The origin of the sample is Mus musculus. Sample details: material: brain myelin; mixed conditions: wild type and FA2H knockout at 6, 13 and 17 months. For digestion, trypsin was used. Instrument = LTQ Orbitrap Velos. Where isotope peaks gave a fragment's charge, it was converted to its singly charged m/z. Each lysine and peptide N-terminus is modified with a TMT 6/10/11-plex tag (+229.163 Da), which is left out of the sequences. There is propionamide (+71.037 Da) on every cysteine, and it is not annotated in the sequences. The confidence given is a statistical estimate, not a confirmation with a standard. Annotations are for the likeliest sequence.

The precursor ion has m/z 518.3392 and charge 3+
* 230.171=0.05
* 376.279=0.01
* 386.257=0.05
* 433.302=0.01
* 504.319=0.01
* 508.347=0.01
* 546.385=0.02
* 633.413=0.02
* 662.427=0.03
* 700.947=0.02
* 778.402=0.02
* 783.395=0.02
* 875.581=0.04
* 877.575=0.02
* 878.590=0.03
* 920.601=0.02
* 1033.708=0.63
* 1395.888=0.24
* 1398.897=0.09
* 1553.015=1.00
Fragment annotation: 230.171 [whole tag]; 376.279 [y1]; 433.302 [y2]; 504.319 [b5(2+)]; 546.385 [y3]; 633.413 [y4]; 920.601 [b4]; 1553.015 [precursor]
Candidate peptides:
1) GKLYSLGK (fairly high)
Mods: only the fixed ones
Monoisotopic mass: 1551.9957 Da
Error: +0.0 ppm
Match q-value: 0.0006
From protein: 2',3'-cyclic-nucleotide 3'-phosphodiesterase (Cnp, P16330)
Protein positions: 369-376
Residues the ladder does not order: G1-Y4